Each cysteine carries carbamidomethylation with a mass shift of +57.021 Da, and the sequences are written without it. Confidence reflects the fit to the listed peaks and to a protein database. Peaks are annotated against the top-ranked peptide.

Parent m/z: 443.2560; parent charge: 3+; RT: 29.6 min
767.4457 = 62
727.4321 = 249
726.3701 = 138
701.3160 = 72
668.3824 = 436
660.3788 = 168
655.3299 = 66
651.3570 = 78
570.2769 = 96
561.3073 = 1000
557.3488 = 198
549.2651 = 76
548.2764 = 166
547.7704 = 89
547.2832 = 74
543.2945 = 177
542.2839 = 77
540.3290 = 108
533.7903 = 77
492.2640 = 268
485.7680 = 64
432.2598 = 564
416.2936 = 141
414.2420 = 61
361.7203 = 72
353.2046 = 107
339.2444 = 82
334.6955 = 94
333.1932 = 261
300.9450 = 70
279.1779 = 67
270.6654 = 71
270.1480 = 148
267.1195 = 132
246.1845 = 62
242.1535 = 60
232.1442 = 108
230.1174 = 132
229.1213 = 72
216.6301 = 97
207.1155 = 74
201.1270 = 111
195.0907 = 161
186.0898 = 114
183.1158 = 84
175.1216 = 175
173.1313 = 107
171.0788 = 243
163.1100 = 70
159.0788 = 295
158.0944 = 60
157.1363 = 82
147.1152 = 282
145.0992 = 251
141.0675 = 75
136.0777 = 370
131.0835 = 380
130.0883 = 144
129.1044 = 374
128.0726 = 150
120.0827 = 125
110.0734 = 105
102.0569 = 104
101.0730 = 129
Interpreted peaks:
mz,ion
175.12,y1
232.14,y2
333.19,y3
432.26,y4
561.31,y5
660.38,y6
339.24,b3
270.67,b5++
668.38,b6
334.70,b6++
767.45,b7
158.09,y1-NH3
543.29,y5-H2O
651.36,b6-NH3
101.07,imm. Q
102.06,imm. E
Matches:
1. KPLSNQVEVTGR - high, 99%
Chemical formula: C56H98N18O19; Calculated mass: 1326.7256 Da; Precursor error: +15.5 ppm; Share of listed intensity explained: 35%; Backbone bonds with an ion: 8 of 11; Order taken from the database: K1-L3, S4-N5

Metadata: The proteins had been digested by trypsin. The spectra come from Q Exactive HF-X, and fragmentation was by HCD.